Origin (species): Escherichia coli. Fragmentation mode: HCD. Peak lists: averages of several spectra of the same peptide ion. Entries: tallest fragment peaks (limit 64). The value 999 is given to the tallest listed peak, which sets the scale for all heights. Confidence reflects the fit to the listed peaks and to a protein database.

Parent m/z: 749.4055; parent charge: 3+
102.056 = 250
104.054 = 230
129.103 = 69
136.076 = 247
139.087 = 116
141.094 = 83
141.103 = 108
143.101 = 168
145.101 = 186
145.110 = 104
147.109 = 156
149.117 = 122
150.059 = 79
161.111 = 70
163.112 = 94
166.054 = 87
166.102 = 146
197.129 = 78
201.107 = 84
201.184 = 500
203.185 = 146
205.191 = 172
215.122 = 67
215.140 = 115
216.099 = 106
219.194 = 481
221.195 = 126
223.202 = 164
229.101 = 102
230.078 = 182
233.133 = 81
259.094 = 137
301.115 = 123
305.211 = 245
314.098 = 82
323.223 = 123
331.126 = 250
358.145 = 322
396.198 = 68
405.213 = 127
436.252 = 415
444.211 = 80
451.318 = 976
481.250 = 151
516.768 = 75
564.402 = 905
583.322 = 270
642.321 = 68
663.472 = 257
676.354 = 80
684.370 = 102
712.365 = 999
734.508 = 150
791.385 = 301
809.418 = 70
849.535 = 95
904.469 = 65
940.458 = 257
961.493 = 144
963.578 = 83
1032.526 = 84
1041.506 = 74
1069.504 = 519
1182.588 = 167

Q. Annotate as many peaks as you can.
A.
m/z 451.318: y1
m/z 564.402: y2
m/z 663.472: y3
m/z 734.508: y4
m/z 849.535: y5
m/z 963.578: y6
m/z 436.252: b1
m/z 583.322: b2
m/z 712.365: b3
m/z 809.418: b4
m/z 940.458: b5
m/z 1069.504: b6
m/z 1182.588: b7
m/z 684.370: a3
m/z 1041.506: a6
m/z 197.129: internal LT-H2O
m/z 201.107: internal PM-CO
m/z 215.140: internal LT
m/z 216.099: internal TN
m/z 229.101: internal PM
m/z 230.078: internal ND
m/z 301.115: internal NDA
m/z 331.126: internal TND
m/z 358.145: internal EPM
m/z 444.211: internal LTND
m/z 102.056: E immonium
m/z 104.054: M immonium
m/z 305.211: cleaved tag

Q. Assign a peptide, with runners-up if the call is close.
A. (+304.21)-MFEPMELTNDAVIK(+304.21)
ID confidence: 0.99

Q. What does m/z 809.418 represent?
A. You are looking at b4 at m/z 809.418, which corresponds to the first 4 residues (MFEP), charge 1+.

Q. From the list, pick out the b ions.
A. b1, b2, b3, b4, b5, b6 and b7.